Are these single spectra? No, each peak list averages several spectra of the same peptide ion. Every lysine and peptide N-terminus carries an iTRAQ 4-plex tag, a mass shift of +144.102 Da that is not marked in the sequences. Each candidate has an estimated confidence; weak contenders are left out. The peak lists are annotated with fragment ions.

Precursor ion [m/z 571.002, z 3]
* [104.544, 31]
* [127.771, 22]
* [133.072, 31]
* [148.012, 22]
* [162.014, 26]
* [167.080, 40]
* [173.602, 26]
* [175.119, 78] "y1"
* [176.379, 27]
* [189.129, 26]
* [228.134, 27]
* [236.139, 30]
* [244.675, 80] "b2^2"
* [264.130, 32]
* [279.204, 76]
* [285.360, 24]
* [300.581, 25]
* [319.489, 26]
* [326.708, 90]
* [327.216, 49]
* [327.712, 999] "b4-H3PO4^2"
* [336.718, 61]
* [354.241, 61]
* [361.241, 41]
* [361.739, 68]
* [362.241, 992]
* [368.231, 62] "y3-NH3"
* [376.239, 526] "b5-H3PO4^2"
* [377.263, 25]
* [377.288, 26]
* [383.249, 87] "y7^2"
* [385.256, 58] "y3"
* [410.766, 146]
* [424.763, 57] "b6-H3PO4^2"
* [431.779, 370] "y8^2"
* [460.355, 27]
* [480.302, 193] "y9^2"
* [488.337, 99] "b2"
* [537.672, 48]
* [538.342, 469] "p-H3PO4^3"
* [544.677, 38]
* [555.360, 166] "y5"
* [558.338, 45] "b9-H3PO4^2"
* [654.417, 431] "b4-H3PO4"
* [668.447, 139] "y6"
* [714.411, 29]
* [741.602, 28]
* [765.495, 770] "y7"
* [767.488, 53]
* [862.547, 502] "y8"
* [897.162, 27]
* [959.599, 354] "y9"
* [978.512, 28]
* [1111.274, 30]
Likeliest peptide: KAPS(+79.97)PPPLGLPLR (0.99)
Modifications: phosphorylation on S4
Elemental formula: C71[13C]6H132N19[15N]2O20P
Monoisotopic mass: 1709.9837 Da
Cleavages seen: 8 of 12
Source protein: Protein Shroom2 (Shroom2, A2ALU4)
Residues: 315-327
Taxon: Mus musculus

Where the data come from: Organism of origin: Mus musculus. The technique used to fragment the peptides was HCD.